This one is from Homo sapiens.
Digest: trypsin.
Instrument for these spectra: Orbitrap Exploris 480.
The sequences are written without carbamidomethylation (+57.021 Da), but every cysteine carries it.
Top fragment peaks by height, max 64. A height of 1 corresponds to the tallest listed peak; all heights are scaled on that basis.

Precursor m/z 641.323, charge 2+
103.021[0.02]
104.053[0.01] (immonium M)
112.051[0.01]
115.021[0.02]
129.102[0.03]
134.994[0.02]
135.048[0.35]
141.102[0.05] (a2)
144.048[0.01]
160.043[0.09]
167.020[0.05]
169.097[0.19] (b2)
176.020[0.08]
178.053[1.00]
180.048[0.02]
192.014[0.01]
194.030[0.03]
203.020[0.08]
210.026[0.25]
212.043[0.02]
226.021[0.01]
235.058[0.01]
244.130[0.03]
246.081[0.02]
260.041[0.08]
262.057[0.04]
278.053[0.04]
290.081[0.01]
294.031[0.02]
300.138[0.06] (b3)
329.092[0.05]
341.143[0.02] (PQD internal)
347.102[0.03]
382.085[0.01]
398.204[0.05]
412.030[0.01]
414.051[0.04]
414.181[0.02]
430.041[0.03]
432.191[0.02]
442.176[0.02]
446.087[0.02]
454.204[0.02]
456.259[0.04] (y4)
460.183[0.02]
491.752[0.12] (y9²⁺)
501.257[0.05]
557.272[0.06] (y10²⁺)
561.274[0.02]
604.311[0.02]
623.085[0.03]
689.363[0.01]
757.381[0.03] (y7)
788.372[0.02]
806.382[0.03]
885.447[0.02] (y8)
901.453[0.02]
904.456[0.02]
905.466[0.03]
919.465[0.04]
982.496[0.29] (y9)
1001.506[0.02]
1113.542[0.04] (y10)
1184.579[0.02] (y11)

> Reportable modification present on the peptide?
The answer is no.

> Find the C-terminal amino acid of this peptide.
R (arginine).

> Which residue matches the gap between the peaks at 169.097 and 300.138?
The separation is 131.041, consistent with methionine (M) at residue mass 131.040.

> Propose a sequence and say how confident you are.
PAMPQDSVPSPR
Estimated probability: 99%
Other possibilities: n/a

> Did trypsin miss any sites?
None present.